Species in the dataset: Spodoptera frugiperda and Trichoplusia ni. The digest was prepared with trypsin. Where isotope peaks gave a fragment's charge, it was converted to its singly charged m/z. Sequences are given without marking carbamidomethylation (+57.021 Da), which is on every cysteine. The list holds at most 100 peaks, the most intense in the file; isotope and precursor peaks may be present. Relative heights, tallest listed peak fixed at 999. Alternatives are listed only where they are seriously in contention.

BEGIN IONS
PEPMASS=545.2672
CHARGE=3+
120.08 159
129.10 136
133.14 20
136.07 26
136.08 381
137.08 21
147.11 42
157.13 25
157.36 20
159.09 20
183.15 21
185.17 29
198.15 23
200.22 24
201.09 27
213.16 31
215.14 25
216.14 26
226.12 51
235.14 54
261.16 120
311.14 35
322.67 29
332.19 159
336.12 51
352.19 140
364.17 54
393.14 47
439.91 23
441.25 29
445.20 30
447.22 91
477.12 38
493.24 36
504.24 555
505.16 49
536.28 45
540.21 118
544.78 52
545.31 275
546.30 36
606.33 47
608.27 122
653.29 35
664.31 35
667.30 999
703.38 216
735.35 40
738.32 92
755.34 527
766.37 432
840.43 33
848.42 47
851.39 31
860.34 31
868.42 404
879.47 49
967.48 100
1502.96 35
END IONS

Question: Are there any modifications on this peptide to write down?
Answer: No.

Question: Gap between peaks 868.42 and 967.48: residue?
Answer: Delta = 99.06; match: valine (V) (residue mass 99.07).

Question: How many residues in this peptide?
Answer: 14 residues long.

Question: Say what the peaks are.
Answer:
120.08	imm F
129.10	y1-H2O
136.08	imm Y
137.08	imm Y isotope
147.11	y1
185.17	IV-CO internal
213.16	IV internal
216.14	b2
261.16	y2
332.19	y3
336.12	YGD internal
393.14	NDY internal
445.20	b4
447.22	y4
504.24	y5
540.21	NDYF internal
608.27	b5
667.30	y6
735.35	b13-H2O^2
738.32	b6-NH3
755.34	b6
766.37	y7
840.43	a7
851.39	b7-NH3
868.42	b7
879.47	y8
967.48	b8

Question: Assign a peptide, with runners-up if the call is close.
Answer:
#1 SKNDYFIVYGDANK (secure)

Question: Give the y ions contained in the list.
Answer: y1, y2, y3, y4, y5, y6, y7 and y8.

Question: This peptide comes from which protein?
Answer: RNA helicase (LOC113497755, A0A7E5VY45, Trichoplusia ni), residues 65 to 78.

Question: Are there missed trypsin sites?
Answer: The peptide has 1, after K2.

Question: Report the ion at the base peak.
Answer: m/z 667.30 is identified as y6, representing the last 6 residues (YGDANK), charge 1+.